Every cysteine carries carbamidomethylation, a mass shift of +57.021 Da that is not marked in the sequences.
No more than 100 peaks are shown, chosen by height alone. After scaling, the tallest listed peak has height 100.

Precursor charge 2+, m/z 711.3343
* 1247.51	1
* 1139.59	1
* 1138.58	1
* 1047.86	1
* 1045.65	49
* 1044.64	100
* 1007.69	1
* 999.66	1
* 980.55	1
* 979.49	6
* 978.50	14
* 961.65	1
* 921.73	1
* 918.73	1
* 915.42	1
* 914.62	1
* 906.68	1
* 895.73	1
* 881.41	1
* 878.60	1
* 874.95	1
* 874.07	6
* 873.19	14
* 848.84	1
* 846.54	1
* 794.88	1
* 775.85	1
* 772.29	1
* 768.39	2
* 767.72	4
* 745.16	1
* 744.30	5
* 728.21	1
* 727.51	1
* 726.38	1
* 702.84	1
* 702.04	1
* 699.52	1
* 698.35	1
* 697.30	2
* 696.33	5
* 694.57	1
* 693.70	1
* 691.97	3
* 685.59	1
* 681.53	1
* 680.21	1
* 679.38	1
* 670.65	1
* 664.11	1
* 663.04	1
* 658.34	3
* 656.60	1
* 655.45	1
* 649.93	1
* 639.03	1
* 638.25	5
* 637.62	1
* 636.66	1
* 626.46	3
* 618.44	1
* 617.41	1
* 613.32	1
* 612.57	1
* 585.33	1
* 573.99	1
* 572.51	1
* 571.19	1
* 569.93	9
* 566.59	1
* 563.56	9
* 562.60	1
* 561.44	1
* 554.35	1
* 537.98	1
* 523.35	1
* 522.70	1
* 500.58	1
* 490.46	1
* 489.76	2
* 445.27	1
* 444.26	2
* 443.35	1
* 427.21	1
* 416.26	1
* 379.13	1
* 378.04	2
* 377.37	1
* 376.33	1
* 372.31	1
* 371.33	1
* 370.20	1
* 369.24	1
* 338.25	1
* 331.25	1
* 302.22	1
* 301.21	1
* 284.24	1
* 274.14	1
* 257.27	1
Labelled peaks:
696.33,y5
978.50,y8 +PNA
569.93,y9(2+) +C
626.46,y10(2+) +L
638.25,b6-NH3
697.30,y5+i
979.49,y8+i
Rank 1: GLLCPNAPNM[Oxidation]YR [strong]
Matched intensity: 15%
Backbone bonds with an ion: 4 of 11
Measured neutral mass: 1420.654 Da

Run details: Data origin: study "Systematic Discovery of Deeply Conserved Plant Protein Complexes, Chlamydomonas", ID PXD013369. The sample material stems from Chlamydomonas reinhardtii. Experimental condition: run type: fraction series; strain: UTEX 2337 (cell wall-less); material: whole cells; extract: nuclear extract (CelLytic PN kit); method: size exclusion fractionation (BioSep-SEC-s4000), Orbitrap Fusion; fraction: 34. The digest was prepared with trypsin. MS2 resolution: low (0.5 m/z tolerance).